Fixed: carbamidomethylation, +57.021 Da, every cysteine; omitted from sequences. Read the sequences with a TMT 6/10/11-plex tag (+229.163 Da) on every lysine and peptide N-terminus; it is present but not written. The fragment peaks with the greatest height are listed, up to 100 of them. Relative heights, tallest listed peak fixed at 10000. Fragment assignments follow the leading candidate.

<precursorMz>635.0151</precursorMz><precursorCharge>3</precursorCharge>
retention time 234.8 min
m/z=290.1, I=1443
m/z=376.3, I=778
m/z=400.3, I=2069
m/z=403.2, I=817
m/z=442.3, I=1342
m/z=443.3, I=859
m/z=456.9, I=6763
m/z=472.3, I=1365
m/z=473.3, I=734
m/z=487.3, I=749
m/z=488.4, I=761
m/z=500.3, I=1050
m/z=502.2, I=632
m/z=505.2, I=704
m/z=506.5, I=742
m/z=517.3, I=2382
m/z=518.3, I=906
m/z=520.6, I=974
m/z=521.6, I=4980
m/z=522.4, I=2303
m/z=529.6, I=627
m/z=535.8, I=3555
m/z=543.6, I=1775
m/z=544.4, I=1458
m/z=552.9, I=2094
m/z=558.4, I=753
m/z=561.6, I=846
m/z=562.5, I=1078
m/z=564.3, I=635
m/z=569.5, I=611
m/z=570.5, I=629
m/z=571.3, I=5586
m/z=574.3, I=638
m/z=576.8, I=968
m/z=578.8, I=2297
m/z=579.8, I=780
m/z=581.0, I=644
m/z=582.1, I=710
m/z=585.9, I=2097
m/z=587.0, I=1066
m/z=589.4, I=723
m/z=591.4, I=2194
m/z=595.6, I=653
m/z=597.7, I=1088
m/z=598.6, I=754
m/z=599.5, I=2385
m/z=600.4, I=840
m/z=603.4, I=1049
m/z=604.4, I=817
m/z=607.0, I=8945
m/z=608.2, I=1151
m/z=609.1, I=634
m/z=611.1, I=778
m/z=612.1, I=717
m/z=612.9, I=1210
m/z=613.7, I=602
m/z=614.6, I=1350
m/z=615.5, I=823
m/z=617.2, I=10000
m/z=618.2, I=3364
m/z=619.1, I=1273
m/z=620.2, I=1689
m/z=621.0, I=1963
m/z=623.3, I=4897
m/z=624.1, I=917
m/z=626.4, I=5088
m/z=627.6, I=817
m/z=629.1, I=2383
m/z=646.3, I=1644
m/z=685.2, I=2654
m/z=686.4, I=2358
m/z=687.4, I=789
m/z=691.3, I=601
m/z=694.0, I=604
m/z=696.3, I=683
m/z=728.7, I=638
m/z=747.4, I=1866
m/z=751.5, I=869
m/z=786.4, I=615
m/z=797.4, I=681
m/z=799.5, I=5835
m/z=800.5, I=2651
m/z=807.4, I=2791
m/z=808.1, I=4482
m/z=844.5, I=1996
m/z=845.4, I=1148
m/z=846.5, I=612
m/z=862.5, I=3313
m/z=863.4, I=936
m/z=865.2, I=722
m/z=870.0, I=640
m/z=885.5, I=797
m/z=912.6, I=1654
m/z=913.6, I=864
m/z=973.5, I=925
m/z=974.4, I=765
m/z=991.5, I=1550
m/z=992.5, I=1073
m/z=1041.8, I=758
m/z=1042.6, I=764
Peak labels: {"290.1": "y2 +DR", "403.2": "y3 +L", "517.3": "y4 +N", "646.3": "y5 +E", "747.4": "y6 +T", "862.5": "y7 +D", "991.5": "y8 +E", "552.9": "y9++ +L", "442.3": "b2 +LV", "799.5": "b5 +PFL", "912.6": "b6 +L", "456.9": "b6++", "1041.8": "b7 +E", "521.6": "b7++", "578.8": "b8++ +D", "694.0": "b10++ +TE", "807.4": "b12++ +NL", "500.3": "y4-NH3", "518.3": "y4 isotope", "800.5": "b5 isotope", "863.4": "y7 isotope", "913.6": "b6 isotope", "992.5": "y8 isotope"}
Top hit: LVPFLLEDTENLDR
ID confidence: very strong, 99%
Alternatives: none found
Modifications: only the fixed ones | Elemental formula: C83[13C]4H140N19[15N]O27 | Calculated monoisotopic mass: 1902.0301 Da | Error: -3.5 ppm | Explained intensity: 29% | Cleavages seen: 9 of 13 | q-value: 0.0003 | Protein match: Glycine N-acyltransferase-like protein (Glyatl1, B1H250) | Organism: Rattus norvegicus | Measured neutral mass: 1902.023 Da | Stretches of unproven order: L1-V2, P3-L5, D13-R14

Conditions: Sample: Rattus norvegicus. The sample: strain: Han Wistar (RjHan:WI); time: 12 weeks on diet; diet: CDAA and CSAA animals mixed in one TMT plex. Proteins were digested with trypsin. Acquired on Orbitrap Fusion Lumos with CID. Low-resolution MS/MS; allow 0.5 m/z on fragment masses.